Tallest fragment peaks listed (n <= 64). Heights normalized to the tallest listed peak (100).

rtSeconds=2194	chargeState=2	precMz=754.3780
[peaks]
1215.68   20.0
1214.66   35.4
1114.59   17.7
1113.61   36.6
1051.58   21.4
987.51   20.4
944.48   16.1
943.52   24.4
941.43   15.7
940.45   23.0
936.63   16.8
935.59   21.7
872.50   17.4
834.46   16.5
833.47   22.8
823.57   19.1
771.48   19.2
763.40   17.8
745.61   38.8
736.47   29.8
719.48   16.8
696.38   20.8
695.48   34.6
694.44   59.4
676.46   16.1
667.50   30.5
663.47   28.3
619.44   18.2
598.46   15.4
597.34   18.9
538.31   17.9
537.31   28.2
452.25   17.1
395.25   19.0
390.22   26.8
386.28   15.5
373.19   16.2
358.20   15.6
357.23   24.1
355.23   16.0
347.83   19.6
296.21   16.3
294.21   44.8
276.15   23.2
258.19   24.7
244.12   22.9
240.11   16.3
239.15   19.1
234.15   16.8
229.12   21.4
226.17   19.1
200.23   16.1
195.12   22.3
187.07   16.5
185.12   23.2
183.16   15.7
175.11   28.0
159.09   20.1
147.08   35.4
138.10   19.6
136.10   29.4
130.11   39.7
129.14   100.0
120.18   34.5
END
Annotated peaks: y1 +K (147.08) | y3 +NE (390.22) | y4 +F (537.31) | y6 +SF (771.48) | y7 +T (872.50) | y8 +A (943.52) | y10 +GL (1113.61) | y11 +T (1214.66) | y12²⁺ +H (676.46) | b3 +VGH (294.21) | b4 +T (395.25) | b5 +G (452.25) | y2-H2O (258.19) | y3-NH3 (373.19) | b8-H2O (719.48) | a2 (129.14) | y2 or b3-H2O (276.15) | precursor-H2O²⁺ (745.61) | F immonium (120.18) | y8 M+1 (944.48) | y10 M+1 (1114.59) | y11 M+1 (1215.68)
Leading candidate: VGHTGLATSFFNEK, secure
Calculated monoisotopic mass: 1506.7467 Da | Share of listed intensity explained: 41% | Cleavages seen: 10 of 13 | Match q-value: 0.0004 | Measured neutral mass: 1506.741 Da | Order taken from the database: V1-G2, S9-F10, N12-E13

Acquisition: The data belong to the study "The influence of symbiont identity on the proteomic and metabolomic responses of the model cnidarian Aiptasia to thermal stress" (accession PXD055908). organism=Exaiptasia diaphana. Protease for the digest: trypsin. Acquisition details: instrument Orbitrap Fusion Lumos, fragmentation HCD. MS2 resolution: low (0.5 m/z tolerance).